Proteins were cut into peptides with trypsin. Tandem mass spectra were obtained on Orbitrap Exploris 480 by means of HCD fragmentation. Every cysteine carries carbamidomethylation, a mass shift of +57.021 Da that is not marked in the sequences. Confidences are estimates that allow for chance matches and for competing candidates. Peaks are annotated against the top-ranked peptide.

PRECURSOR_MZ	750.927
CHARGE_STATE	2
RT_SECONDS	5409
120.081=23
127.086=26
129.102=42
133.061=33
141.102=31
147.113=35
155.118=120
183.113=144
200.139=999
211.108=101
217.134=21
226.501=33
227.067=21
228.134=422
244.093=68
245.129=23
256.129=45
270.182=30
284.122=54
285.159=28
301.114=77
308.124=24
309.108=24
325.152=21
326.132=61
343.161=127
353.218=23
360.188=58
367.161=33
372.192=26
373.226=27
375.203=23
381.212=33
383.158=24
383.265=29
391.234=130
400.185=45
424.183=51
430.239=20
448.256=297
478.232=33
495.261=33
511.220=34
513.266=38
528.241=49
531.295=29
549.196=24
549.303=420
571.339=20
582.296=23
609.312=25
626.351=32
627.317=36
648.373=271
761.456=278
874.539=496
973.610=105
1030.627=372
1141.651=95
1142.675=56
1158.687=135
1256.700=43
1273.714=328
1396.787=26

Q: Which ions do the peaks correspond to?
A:
120.081,immonium F
129.102,y1-18
147.113,y1
200.139,a2
211.108,b2-17
217.134,internal PF-28
228.134,b2
244.093,internal DQ
245.129,internal PF
256.129,internal TGP
270.182,internal GVL
301.114,internal DQG
325.152,b3-18
326.132,b3-17
343.161,b3
373.226,y3-18
383.265,internal GVLL
391.234,y3
400.185,internal DQGV
448.256,y4
511.220,b5-17
528.241,b5
531.295,y5-18
549.303,y5
571.339,y11-17^2
648.373,y6
761.456,y7
874.539,y8
973.610,y9
1030.627,y10
1158.687,y11
1256.700,y12-17
1273.714,y12

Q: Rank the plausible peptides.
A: NLDQGVLLVTGPFK, probability 99%

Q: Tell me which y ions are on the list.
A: y1, y3, y4, y5, y6, y7, y8, y9, y10, y11 and y12.